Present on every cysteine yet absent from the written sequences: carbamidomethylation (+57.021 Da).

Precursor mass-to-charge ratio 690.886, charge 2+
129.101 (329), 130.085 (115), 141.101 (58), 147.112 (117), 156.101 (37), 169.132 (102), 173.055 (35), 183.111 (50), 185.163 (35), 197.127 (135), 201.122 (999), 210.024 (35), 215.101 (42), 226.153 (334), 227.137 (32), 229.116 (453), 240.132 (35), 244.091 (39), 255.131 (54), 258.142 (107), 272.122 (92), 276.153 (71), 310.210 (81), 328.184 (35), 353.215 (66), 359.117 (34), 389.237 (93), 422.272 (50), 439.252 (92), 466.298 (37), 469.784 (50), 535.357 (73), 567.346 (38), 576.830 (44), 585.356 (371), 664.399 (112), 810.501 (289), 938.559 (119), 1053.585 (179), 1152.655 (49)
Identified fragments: y1 +K (147.112); y2 +E (276.153); y3 +L (389.237); y5 +PV (585.356); y7 +PK (810.501); y9 +GA (938.559); y9^2 (469.784); y10 +D (1053.585); y11 +V (1152.655); y11^2 (576.830); b2 +DL (229.116); b3 +V (328.184); y1-18 (129.101); y1-17 (130.085); y2-18 (258.142); y5-18 (567.346); a2 (201.122); int PV-28 (169.132); int DG (173.055); int PV (197.127); int VD (215.101); int PK (226.153); int DGA (244.091); int VDG (272.122); int PVL (310.210); int PKPV (422.272); int PVLE (439.252); int PKPVL (535.357); int PKPVLE (664.399)
Peptide: DLVDGAPKPVLEK
Conf.: 99%
Monoisotopic mass: 1379.7660 Da; Intensity explained: 91%; Cleavages seen: 8 of 12; From protein: Large ribosomal subunit protein bL12 (rplL, P41102); Protein positions: 92-104; Taxon: Streptomyces coelicolor

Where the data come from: The sample under study is from Streptomyces coelicolor A3(2). Conditions of this sample: strain: A3(2); material: 70S ribosome fraction; genotype: wild type; treatment: untreated. For digestion, trypsin was used. MS/MS on Q Exactive, fragmentation by HCD.